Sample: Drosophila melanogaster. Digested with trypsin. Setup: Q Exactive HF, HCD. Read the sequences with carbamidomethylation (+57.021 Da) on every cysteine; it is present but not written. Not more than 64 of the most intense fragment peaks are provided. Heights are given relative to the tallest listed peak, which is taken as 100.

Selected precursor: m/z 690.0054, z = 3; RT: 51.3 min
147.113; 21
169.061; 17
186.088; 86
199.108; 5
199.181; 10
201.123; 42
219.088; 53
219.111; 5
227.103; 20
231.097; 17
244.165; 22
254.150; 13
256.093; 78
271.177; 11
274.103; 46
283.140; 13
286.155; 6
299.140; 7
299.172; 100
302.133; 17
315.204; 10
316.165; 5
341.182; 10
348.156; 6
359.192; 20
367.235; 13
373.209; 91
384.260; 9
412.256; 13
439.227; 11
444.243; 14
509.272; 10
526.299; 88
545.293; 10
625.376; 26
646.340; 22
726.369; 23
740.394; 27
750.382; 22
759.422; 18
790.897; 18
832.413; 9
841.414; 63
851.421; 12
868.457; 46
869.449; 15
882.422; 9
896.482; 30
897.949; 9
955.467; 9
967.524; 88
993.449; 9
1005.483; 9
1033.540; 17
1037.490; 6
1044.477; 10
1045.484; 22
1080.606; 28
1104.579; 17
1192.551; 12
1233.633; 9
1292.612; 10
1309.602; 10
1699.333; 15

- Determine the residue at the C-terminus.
  K, lysine.

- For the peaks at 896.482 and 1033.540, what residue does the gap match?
  The observed gap, 137.058, agrees with the residue mass of histidine (H), 137.059.

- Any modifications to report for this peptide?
  No modification to report.

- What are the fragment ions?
  147.113 y1 | 256.093 b3-H2O | 274.103 b3 | 302.133 int. TEA | 348.156 int. EAF | 373.209 y3 | 444.243 y4 | 545.293 y5 | 646.340 y6 | 726.369 y13(2+) | 759.422 y7 | 790.897 y14(2+) | 832.413 y15-H2O(2+) | 841.414 y15(2+) | 896.482 y8 | 897.949 y16(2+) | 955.467 y17(2+) | 1033.540 y9 | 1104.579 y10 | 1233.633 y11

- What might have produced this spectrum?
    GTDITEAFEAHHLTTAPEK: 99%
Probably mixed in: ANLIVQDVPNAPK (2+, m/z 689.89): 186.088 b2 | 244.165 y2 | 299.172 b3 | 315.204 y3 | 412.256 b4 | 526.299 y5 | 740.394 y7 | 868.457 y8 | 967.524 y9 | 1080.606 y10